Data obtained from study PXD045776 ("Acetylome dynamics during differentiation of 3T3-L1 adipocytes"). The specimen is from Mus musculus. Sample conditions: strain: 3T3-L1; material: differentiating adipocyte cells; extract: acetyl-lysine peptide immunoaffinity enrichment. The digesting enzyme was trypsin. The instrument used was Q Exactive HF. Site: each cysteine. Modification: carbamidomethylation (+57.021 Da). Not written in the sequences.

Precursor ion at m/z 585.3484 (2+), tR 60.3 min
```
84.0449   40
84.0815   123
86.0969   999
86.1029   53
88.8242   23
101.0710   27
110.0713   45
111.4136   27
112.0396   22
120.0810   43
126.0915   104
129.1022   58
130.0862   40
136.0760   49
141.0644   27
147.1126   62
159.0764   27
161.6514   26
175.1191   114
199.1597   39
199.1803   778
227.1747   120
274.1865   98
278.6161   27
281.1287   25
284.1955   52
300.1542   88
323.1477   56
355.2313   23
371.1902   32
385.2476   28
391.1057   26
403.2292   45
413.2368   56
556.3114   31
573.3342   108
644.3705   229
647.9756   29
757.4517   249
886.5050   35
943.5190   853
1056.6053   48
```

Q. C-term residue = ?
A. Residue: arginine (R).

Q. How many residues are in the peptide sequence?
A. 10 residues long.

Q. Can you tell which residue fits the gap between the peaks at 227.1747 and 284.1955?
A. The two peaks differ by 57.0208; this matches glycine (G), residue mass 57.0215.

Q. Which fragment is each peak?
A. 84.0449 = imm. E-H2O | 86.0969 = imm. L/I | 126.0915 = imm. K(ac)-NH3 | 175.1191 = y1 | 199.1803 = a2 | 227.1747 = b2 | 274.1865 = y2 | 284.1955 = b3 | 300.1542 = internal K[Acetyl]E | 355.2313 = internal LAK[Acetyl] | 371.1902 = internal AK[Acetyl]E | 403.2292 = y3 | 413.2368 = b4 | 556.3114 = y4-NH3 | 573.3342 = y4 | 644.3705 = y5 | 757.4517 = y6 | 886.5050 = y7 | 943.5190 = y8 | 1056.6053 = y9

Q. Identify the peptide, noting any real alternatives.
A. LIGELAK[Acetyl]EVR (99%)